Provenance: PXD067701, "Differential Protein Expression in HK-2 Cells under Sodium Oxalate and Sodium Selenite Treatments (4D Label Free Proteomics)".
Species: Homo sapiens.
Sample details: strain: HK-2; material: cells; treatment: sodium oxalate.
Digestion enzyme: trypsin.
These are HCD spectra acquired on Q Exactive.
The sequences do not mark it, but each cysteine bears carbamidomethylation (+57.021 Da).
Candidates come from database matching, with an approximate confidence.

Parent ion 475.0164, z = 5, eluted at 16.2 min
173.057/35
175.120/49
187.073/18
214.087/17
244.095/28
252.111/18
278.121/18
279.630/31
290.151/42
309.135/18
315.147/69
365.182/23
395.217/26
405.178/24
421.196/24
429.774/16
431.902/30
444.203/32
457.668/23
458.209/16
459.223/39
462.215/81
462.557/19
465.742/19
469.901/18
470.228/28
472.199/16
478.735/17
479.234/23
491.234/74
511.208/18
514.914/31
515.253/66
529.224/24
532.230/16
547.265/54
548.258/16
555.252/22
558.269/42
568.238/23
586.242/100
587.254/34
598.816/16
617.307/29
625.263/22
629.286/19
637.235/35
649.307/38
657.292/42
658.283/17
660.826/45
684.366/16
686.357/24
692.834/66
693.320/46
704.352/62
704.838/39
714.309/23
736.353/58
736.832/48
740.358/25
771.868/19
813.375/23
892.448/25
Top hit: GGHGYGGAGDASSGFHGGHFVHM[Oxidation]R
Estimated probability: 0.95
Modifications: oxidation on M23
Chemical formula: C101H139N35O31S
Calculated monoisotopic mass: 2370.0097 Da
Cleavages seen: 15 of 23
Protein: Heterogeneous nuclear ribonucleoprotein H3 (HNRNPH3, P31942)
Neutral mass: 2370.046 Da
Order taken from the database: G1-H3, G14-F15, G17-V21, H22-M23
Peaks accounted for: {"586.242": "b7+", "462.215": "y12+++", "491.234": "y13+++", "692.834": "y12++", "736.353": "y13++", "547.265": "y9++", "175.120": "y1+", "660.826": "y12-CH4SO++", "657.292": "b8+", "459.223": "y3+", "649.307": "y11++", "444.203": "a5+", "514.914": "y14+++", "617.307": "y11-CH4SO++", "470.228": "y8-NH3++", "244.095": "int. AGD", "395.217": "y3-CH4SO+", "529.224": "b6+", "714.309": "b9+", "365.182": "y9+++", "568.238": "b7-H2O+", "771.868": "y14++", "629.286": "a8+", "511.208": "b6-H2O+", "309.135": "b4+", "252.111": "b3+", "478.735": "y8++", "472.199": "b5+"}